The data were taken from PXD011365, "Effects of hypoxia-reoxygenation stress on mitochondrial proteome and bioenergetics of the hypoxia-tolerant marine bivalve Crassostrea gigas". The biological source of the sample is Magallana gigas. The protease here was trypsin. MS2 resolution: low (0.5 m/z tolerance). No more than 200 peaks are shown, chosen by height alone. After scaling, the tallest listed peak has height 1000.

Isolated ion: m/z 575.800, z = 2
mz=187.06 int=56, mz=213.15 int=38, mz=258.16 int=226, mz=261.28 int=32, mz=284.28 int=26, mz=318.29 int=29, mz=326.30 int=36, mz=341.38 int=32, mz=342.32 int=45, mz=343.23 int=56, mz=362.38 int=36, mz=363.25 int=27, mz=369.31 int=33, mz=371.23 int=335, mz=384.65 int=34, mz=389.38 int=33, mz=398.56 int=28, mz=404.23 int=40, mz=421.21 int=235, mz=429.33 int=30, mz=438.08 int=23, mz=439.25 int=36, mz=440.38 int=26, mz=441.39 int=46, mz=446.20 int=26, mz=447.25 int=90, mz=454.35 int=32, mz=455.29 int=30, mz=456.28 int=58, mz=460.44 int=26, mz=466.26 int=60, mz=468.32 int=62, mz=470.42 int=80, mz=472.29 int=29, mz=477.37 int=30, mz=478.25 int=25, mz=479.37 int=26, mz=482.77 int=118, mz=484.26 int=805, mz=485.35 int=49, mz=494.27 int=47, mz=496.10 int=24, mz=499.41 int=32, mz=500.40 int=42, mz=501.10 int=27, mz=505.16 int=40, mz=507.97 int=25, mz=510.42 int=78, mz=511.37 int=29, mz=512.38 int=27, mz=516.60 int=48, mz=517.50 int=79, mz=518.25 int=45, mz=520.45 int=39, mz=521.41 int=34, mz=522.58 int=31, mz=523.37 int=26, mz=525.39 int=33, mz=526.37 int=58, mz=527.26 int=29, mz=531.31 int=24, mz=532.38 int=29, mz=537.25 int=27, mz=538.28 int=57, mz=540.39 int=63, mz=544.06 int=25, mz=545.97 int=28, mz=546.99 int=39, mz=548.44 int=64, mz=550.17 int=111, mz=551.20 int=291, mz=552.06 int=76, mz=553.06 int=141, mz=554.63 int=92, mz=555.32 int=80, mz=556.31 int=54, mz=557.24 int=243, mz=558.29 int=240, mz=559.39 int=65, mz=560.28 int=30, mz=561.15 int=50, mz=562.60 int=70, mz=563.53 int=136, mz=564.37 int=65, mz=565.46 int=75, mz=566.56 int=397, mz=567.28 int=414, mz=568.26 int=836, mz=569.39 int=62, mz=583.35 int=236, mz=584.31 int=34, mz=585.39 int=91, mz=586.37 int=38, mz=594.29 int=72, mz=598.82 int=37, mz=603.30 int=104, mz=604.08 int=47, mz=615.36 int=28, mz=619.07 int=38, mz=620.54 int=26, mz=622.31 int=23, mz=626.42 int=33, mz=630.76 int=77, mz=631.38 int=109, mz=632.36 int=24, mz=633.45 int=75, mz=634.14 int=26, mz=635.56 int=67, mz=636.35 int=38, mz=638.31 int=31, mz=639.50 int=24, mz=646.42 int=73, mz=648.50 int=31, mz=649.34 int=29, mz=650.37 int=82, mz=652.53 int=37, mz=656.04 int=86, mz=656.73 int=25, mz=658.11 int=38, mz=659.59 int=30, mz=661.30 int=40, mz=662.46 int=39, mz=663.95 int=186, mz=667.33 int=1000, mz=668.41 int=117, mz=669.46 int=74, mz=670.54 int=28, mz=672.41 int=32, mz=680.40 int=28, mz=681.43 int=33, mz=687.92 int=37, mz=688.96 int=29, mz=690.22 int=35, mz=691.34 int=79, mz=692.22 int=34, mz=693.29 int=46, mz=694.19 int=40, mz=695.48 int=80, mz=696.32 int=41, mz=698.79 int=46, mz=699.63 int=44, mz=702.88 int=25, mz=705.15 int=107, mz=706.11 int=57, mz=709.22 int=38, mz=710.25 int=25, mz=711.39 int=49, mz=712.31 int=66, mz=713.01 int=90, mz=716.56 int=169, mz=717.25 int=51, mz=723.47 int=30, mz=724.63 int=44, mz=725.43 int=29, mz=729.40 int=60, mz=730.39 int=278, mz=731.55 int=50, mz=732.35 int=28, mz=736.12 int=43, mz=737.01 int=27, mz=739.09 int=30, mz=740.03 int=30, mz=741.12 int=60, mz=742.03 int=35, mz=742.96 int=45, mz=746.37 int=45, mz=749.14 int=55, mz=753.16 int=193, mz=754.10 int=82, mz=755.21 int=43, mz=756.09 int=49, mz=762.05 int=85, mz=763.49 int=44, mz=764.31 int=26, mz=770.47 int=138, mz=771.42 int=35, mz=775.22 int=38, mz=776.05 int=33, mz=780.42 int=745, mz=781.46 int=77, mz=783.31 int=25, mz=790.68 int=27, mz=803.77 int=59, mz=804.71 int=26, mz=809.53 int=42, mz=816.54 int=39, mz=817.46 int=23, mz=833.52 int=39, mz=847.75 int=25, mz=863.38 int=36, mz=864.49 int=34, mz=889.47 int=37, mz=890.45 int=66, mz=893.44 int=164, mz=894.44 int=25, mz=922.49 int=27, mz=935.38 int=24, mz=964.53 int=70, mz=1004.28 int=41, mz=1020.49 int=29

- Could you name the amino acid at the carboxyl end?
  The residue is lysine (K).

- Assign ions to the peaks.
  421.21 = y3+ +C(cam)NK | 568.26 = y4+ +F | 667.33 = y5+ +V | 780.42 = y6+ +L | 893.44 = y7+ +L | 447.25 = y7++ | 964.53 = y8+ +A | 482.77 = y8++ | 187.06 = b2+ +DA | 258.16 = b3+ +A | 371.23 = b4+ +L | 484.26 = b5+ +L | 583.35 = b6+ +V | 730.39 = b7+ +F | 890.45 = b8+ +C(cam) | 550.17 = y4-H2O+ | 551.20 = y4-NH3+ | 650.37 = y5-NH3+ | 466.26 = b5-H2O+ | 343.23 = a4+ | 567.28 = precursor-H2O++ | 485.35 = b5+ M+1 | 552.06 = y4-NH3+ M+1 | 569.39 = y4+ M+1 | 584.31 = b6+ M+1 | 668.41 = y5+ M+1 | 731.55 = b7+ M+1 | 781.46 = y6+ M+1 | 894.44 = y7+ M+1

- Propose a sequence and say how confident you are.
  DAALLVFC(cam)NK
Posterior probability: 0.99

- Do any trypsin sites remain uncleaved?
  No.